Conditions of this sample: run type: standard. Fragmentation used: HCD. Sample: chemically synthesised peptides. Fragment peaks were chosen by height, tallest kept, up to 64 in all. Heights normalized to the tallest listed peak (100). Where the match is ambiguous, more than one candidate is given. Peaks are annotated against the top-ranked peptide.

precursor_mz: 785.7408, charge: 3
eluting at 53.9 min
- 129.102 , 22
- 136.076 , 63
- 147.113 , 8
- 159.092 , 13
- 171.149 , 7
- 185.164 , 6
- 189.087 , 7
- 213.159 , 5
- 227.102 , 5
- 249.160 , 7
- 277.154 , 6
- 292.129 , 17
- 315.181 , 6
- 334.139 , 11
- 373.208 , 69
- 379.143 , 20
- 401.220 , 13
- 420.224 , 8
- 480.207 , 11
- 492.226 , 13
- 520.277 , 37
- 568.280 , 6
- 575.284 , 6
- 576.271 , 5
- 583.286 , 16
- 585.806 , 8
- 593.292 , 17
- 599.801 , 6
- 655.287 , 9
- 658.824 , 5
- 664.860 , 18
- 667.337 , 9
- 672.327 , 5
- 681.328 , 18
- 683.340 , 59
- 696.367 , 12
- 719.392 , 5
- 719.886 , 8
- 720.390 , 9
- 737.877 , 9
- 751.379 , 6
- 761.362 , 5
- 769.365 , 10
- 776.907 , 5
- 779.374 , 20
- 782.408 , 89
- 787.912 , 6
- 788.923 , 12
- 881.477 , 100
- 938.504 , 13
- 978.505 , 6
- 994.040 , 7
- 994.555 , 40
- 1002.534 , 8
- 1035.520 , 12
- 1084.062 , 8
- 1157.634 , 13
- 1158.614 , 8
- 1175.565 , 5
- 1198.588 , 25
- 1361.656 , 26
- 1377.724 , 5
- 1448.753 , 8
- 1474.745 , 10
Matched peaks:
147.11  y1
373.21  y3
520.28  y4
683.34  y5
782.41  y6
881.48  y7
994.56  y8
1157.63  y9
1377.72  y11
1448.75  y12
788.92  y13^2+
938.50  y15^2+
1002.53  y16^2+
1084.06  y17^2+
189.09  b2
480.21  b4
593.29  b5
779.37  b6
978.51  b8
1035.52  b9
1198.59  b10
599.80  b10^2+
1361.66  b11
681.33  b11^2+
1474.75  b12
737.88  b12^2+
129.10  y1-H2O
334.14  b3-H2O
575.28  b5-H2O
576.27  b5-NH3
761.36  b6-H2O
672.33  b11-H2O^2+
751.38  a6
185.16  IV-CO internal
213.16  IV internal
227.10  PE internal
249.16  YI-CO internal
277.15  YI internal
292.13  YQ internal
315.18  WK internal
420.22  KAGY internal
136.08  imm. Y
159.09  imm. W
Candidate sequences:
1) STYQLWKAGYYIVVYFPEK, very high, 99%
Mods: none
Molecular formula: C117H163N23O29
Theoretical neutral mass: 2354.1987 Da
Precursor error: +0.8 ppm
Matched intensity: 81%
Bond coverage: 16 of 18
Measured neutral mass: 2354.201 Da
Order taken from the database: S1-T2, P17-E18